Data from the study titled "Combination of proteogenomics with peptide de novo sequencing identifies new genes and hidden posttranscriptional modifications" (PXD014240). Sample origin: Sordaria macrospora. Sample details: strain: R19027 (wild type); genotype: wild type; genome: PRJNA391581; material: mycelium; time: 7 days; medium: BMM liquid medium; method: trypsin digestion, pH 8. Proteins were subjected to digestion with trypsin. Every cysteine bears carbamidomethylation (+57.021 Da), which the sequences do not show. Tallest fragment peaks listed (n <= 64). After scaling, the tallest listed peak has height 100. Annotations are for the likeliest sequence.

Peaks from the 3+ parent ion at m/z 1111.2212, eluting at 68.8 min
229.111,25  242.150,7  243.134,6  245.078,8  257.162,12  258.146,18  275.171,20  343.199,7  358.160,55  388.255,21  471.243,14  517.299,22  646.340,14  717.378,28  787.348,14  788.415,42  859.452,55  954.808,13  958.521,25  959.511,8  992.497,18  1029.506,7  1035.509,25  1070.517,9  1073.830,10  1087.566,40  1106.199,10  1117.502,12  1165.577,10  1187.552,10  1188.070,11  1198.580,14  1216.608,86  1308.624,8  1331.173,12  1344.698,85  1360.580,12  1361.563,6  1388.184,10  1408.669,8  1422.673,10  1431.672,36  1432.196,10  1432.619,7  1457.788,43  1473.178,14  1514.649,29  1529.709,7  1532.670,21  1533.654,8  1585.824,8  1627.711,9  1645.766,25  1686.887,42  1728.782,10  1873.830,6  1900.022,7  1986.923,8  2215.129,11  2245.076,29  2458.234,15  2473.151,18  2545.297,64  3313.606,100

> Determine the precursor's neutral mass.
3330.642 Da, which is the difference m/z − 1.00728 multiplied by 3.

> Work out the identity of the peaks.
mz,ion
275.17,y(2) +QK
388.26,y(3) +L
517.30,y(4) +E
646.34,y(5) +E
717.38,y(6) +A
788.42,y(7) +A
859.45,y(8) +A
958.52,y(9) +V
1087.57,y(10) +E
1216.61,y(11) +E
1344.70,y(12) +K
1457.79,y(13) +L
1585.82,y(14) +Q
1686.89,y(15) +T
2215.13,y(20)
1165.58,y(21)(2+) +D
2458.23,y(22) +K
2545.30,y(23) +S
358.16,b(3) +IDE
471.24,b(4) +L
787.35,b(7) +SND
1117.50,b(10) +SKD
1360.58,b(12) +NE
1532.67,b(14) +AT
1645.77,b(15) +I
2245.08,b(20)
1187.55,b(21)(2+) +E
257.16,y(2)-H2O
258.15,y(2)-NH3
1198.58,y(11)-H2O
1422.67,y(26)-NH3(2+)
1514.65,b(14)-H2O
1728.78,b(16)-H2O
242.15,QL internal
243.13,EL internal
245.08,DE internal
343.20,ITQ internal

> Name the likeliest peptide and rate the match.
* IDELSNDSKDNEATITQLKEEVAAAEELQK, 0.99

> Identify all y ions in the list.
y2, y3, y4, y5, y6, y7, y8, y9, y10, y11, y12, y13, y14, y15, y20, y21, y22 and y23.

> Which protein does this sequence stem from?
Uncharacterized protein (SMACR_03465, A0A8S8ZXP4), residues 681 to 710.

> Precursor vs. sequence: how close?
The calculated value is m/z 1111.2178, and the resulting error is +3.1 ppm.